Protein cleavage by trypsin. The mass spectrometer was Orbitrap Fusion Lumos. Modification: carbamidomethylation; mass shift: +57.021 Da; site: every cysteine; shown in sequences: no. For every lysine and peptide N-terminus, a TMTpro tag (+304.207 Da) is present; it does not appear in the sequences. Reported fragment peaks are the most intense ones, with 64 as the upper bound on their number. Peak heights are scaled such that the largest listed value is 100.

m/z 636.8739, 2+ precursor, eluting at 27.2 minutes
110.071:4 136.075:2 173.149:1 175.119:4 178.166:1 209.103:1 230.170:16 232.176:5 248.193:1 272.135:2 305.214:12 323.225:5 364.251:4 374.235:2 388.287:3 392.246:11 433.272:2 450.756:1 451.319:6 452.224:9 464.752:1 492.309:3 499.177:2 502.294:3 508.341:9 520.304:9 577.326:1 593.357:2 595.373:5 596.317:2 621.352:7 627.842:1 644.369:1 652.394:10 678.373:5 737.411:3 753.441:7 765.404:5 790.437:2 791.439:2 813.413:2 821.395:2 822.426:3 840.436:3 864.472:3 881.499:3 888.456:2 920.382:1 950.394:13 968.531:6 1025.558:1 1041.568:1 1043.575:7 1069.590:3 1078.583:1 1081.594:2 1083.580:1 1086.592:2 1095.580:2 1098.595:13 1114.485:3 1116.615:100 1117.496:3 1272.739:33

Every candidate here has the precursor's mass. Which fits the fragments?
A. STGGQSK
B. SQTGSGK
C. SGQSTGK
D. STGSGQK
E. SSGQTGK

SQTGSGK (B). Tally of matched b and y ions: 4 for A, 12 for B, 7 for C, 4 for D and 6 for E.

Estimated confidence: 0.99
Peak labels: whole tag (305.21); a1 (364.25); b1 (392.25); y1 (451.32); a2 (492.31); b2-H2O (502.29); y2 (508.34); b2 (520.30); a3 (593.36); y3 (595.37); b3 (621.35); y4 (652.39); b4 (678.37); a5 (737.41); y5 (753.44); b5 (765.40); b6 (822.43); y6-NH3 (864.47); y6 (881.50); prec (1272.74)